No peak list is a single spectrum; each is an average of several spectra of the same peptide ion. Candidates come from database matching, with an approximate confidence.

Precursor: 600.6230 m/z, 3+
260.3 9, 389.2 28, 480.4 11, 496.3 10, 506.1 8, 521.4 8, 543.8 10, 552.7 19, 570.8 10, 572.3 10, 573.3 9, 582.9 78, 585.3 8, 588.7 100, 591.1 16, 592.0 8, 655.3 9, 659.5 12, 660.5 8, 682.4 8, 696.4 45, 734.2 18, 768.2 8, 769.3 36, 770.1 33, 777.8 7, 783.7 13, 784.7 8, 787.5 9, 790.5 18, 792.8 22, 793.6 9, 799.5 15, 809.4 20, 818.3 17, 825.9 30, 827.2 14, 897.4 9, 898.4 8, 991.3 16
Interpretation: DSSEATLSEALTDFSVK
Probability: 90%
Chemical formula: C76H122N18O32
Calculated monoisotopic mass: 1798.8473 Da
Share of listed intensity explained: 34%
Taxon: Rattus norvegicus
Order taken from the database: D1-S2, S3-T6, L7-A10, T12-D13
Annotated peaks: {"y(4)": 480.4, "b(10)++ or y(9)-H2O++": 496.3, "b(11)-H2O++": 543.8, "b(11)++": 552.7, "b(6)": 591.1, "b(6) isotope": 592.0, "y(13)-H2O++": 682.4, "y(6)": 696.4, "b(14)++": 734.2, "b(15)++": 777.8, "y(15)-H2O++": 790.5, "y(15)++": 799.5, "y(7)": 809.4, "b(16)-H2O++": 818.3, "b(16)++": 827.2, "b(10)": 991.3}

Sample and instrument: Taxon: Rattus norvegicus. Fragmentation type: CID. Fragment m/z values are accurate only to about 0.5.